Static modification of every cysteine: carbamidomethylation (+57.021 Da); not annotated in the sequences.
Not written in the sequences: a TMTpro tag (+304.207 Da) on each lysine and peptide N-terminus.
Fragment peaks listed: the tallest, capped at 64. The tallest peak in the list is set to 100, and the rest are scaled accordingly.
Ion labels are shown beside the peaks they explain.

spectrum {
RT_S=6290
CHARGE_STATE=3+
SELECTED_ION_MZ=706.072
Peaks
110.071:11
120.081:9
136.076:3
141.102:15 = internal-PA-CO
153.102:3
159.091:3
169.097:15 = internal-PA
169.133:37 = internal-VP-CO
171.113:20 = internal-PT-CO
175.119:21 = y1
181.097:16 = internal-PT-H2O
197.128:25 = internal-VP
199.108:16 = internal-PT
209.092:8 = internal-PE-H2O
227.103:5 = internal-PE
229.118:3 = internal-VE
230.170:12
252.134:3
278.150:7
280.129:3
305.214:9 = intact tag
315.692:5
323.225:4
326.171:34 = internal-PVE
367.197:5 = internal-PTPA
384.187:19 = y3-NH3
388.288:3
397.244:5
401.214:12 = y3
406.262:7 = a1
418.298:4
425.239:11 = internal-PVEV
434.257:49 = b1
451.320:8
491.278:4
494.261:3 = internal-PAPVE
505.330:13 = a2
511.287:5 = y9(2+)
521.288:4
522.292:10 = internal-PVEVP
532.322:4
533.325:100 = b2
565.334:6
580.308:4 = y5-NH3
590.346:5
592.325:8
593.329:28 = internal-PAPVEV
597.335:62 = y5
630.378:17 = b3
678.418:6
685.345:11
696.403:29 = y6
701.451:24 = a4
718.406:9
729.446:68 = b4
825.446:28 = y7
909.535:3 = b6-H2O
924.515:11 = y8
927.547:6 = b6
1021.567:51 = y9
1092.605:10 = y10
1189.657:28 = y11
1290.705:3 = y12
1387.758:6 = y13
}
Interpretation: EVPVPTPAPVEVPVPER, very high
Chemical formula: C91[13C]7H159N21[15N]2O28
Theoretical neutral mass: 2115.1900 Da
From protein: Histone-lysine N-methyltransferase SETD1A (SETD1A, O15047)
Observed mass: 2115.194 Da
Order not shown by the fragments: P13-V14, P15-E16

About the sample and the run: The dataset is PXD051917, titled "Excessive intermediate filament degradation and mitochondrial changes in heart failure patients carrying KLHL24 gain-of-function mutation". The specimen is from Homo sapiens. The protease here was trypsin. Spectra were recorded on Orbitrap Exploris 480 using HCD fragmentation.